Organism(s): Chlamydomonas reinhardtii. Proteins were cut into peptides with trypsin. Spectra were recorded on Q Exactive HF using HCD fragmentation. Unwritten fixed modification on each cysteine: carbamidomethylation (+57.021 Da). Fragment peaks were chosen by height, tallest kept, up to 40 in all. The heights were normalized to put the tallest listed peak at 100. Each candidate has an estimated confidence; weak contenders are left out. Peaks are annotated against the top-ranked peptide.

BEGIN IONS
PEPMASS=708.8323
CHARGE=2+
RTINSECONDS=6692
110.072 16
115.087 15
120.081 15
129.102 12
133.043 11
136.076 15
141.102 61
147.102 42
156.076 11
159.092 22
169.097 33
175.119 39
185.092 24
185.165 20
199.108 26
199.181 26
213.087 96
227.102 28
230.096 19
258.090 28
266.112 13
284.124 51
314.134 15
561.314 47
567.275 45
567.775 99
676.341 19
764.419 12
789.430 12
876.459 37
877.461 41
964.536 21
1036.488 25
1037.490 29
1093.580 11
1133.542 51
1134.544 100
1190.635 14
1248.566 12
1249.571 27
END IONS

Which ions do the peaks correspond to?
[(133.04, "imm(C(cam))"), (141.10, "a2"), (159.09, "imm(W)"), (169.10, "b2"), (175.12, "y1"), (266.11, "b3-H2O"), (284.12, "b3"), (561.31, "y4"), (567.28, "y9++"), (676.34, "y5"), (789.43, "y6"), (876.46, "y7"), (877.46, "y7 iso1"), (1036.49, "y8"), (1037.49, "y8 iso1"), (1133.54, "y9"), (1248.57, "y10")]

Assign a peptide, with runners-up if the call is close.
APDPCSLDSWLR
Chance of being right: 0.99
Next best: none